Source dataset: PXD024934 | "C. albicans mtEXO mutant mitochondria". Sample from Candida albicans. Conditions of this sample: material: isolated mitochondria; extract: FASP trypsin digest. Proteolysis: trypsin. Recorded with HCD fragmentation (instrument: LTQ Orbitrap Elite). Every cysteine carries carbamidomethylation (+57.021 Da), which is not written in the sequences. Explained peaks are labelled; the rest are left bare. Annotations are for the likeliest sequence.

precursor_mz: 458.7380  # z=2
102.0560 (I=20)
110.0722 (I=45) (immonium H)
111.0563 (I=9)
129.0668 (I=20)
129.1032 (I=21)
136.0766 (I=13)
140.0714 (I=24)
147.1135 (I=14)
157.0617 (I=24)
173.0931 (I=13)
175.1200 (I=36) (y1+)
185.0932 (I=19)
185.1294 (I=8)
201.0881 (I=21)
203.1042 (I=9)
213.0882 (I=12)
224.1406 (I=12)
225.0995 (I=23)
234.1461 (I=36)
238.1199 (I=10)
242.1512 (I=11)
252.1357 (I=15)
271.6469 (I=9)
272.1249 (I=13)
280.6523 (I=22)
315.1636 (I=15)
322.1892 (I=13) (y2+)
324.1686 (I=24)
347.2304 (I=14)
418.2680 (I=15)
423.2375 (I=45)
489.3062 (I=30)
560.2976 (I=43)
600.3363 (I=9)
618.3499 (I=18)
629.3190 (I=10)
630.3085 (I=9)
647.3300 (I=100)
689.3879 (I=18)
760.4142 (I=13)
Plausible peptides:
1. THDIQFR - 80%